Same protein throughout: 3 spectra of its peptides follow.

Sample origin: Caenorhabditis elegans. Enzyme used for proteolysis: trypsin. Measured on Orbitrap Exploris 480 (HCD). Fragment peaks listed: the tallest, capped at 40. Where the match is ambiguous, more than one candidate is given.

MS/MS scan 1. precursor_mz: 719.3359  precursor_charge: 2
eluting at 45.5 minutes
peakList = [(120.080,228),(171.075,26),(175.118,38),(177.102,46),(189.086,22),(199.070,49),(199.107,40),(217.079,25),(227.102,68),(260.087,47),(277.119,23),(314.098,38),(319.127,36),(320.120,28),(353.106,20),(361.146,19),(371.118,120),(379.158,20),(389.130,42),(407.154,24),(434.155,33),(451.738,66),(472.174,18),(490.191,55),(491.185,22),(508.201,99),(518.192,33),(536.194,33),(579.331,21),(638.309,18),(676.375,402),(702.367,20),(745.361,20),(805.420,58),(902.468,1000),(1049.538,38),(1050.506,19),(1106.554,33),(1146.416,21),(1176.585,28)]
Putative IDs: {"ESDGFPEPGSFIR": "almost certain, 99%"}
Ion assignments:
imm. F	120.080
y1	175.118
a2	189.086
b2-H2O	199.070
int. PE-CO	199.107
b2	217.079
int. PE	227.102
int. SDG	260.087
b3-H2O	314.098
int. DGF	320.120
b4-H2O	371.118
b4	389.130
int. SDGF	407.154
y8^2	451.738
a5	508.201
b5-H2O	518.192
b5	536.194
y5	579.331
y6	676.375
y7	805.420
y8	902.468
y9	1049.538
y10	1106.554

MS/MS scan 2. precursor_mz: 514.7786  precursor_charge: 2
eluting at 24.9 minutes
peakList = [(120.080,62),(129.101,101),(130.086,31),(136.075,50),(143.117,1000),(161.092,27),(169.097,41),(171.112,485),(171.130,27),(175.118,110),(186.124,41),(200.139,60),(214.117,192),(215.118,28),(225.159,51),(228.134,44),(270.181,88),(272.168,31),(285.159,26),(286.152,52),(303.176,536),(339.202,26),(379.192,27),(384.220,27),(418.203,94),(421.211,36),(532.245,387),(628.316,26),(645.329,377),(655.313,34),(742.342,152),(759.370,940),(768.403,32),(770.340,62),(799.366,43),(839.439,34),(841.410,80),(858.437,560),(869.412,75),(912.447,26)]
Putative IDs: {"GIVNLNDQR": "almost certain, 99%"}
Ion assignments:
a2	143.117
b2	171.112
y1	175.118
int. VN-CO	186.124
int. NL-CO	200.139
int. VN	214.117
int. NL	228.134
b3	270.181
y2-NH3	286.152
y2	303.176
b4	384.220
y3	418.203
y7-NH3^2	421.211
y4	532.245
y5	645.329
y6-NH3	742.342
y6	759.370
y7-NH3	841.410
y7	858.437

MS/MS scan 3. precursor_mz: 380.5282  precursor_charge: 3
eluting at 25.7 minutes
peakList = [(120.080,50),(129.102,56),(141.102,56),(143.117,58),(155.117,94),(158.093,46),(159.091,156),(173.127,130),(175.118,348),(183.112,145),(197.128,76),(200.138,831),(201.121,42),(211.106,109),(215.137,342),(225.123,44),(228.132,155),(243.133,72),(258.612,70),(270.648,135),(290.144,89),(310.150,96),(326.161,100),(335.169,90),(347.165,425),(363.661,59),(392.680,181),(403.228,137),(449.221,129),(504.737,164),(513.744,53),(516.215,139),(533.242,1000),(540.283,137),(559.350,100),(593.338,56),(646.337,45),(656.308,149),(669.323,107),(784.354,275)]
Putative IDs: {"LEIDEHLDR": "almost certain, 99%"}
Ion assignments:
y1-NH3	158.093
y1	175.118
a2	215.137
b2-H2O	225.123
b2	243.133
y4^2	270.648
y2	290.144
y5-H2O^2	326.161
y5^2	335.169
y6^2	392.680
y3	403.228
y7^2	449.221
y8-H2O^2	504.737
y8^2	513.744
y4	540.283
y5	669.323
y6	784.354

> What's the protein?
Minor tail protein (rexd-1, Q9N412).

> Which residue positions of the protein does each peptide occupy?
ESDGFPEPGSFIR (251-263), GIVNLNDQR (279-287), LEIDEHLDR (621-629).

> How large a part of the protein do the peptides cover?
31 of 681 residues covered (5%).